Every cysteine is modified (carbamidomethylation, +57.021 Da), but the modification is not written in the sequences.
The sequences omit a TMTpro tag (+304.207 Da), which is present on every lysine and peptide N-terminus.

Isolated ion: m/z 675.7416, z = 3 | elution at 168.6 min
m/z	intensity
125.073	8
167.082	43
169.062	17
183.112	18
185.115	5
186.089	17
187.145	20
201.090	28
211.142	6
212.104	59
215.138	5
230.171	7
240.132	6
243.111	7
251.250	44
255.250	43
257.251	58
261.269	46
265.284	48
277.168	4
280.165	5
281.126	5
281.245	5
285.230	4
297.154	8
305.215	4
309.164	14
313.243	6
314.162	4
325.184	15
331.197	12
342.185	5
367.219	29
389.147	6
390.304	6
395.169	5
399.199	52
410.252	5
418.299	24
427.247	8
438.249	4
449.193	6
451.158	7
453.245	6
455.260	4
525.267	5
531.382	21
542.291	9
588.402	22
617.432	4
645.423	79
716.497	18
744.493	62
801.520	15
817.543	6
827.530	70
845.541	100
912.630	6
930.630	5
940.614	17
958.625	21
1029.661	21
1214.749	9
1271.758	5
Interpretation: LLGGVTIAQGGVLPNIQA [very strong, 99%]
Modifications: only the fixed ones
Calculated monoisotopic mass: 2024.1955 Da
Precursor mass error: +3.7 ppm
Intensity explained: 53%
Bonds covered: 12 of 17
Observed mass: 2024.203 Da
Specificity: one end was not made by the enzyme
Peak labels: int(QG) (186.089), int(TI-CO) (187.145), int(LP) (211.142), int(PN) (212.104), int(TI) (215.138), tag ion (305.215), int(LPN) (325.184), y3 (331.197), a1 (390.304), b1 (418.299), int(PNIQ) (453.245), y5-NH3 (525.267), b2 (531.382), y5 (542.291), b3 (588.402), a4 (617.432), b4 (645.423), a5 (716.497), b5 (744.493), a6 (817.543), b6-H2O (827.530), b6 (845.541), a7 (930.630), b7-H2O (940.614), b7 (958.625), b8 (1029.661), b10 (1214.749), b11 (1271.758)

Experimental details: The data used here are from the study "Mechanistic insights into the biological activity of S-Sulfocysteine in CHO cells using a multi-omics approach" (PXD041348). This one is from Cricetulus griseus. Experimental condition: run type: fraction series; strain: CHO-K1 GS; material: cells; extract: tryptic peptides, high pH reversed-phase fraction; fraction: fraction 4. Protease for the digest: trypsin. Which instrument? timsTOF Pro.